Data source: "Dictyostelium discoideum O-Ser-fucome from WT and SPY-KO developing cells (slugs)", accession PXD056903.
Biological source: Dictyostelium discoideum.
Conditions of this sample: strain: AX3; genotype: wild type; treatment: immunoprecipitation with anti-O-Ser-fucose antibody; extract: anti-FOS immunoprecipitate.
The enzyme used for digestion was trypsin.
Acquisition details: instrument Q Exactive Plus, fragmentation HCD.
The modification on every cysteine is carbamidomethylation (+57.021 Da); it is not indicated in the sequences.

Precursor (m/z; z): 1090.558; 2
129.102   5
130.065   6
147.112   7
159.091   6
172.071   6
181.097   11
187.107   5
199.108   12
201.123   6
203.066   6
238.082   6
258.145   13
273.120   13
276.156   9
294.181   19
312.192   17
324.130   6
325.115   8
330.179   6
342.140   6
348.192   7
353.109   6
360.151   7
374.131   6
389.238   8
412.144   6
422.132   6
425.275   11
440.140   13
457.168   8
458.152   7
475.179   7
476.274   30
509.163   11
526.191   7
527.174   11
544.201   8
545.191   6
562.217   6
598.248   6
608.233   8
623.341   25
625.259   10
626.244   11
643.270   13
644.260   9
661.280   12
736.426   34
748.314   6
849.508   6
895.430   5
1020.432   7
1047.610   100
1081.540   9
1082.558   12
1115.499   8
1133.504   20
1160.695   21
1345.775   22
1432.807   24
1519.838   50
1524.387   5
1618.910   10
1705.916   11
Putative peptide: SDNGTSVSSGQIPTILFSLEK 99%
Modified residues: none | Theoretical neutral mass: 2179.1008 Da | Explained intensity: 77% | Bonds covered: 16 of 20 | Protein match: RCR-type E3 ubiquitin transferase (DDB_G0284853, Q54P29) | Residues: 1693-1713 | Precursor neutral mass: 2179.101 Da
Explained peaks: 147.112 -> y1, 276.156 -> y2, 389.238 -> y3, 476.274 -> y4, 623.341 -> y5, 736.426 -> y6, 849.508 -> y7, 1047.610 -> y9, 1160.695 -> y10, 1345.775 -> y12, 1432.807 -> y13, 1519.838 -> y14, 1618.910 -> y15, 203.066 -> b2, 374.131 -> b4, 475.179 -> b5, 562.217 -> b6, 661.280 -> b7, 748.314 -> b8, 1020.432 -> b11, 1133.504 -> b12, 129.102 -> y1-H2O, 258.145 -> y2-H2O, 457.168 -> b5-H2O, 458.152 -> b5-NH3, 544.201 -> b6-H2O, 643.270 -> b7-H2O, 644.260 -> b7-NH3, 1115.499 -> b12-H2O, 172.071 -> NG internal, 181.097 -> PT-H2O internal, 187.107 -> SV internal, 199.108 -> PT internal, 201.123 -> SL internal, 273.120 -> NGT internal, 294.181 -> IPT-H2O internal, 312.192 -> IPT internal, 330.179 -> LFS-H2O internal, 348.192 -> LFS internal, 360.151 -> NGTS internal, 425.275 -> IPTI internal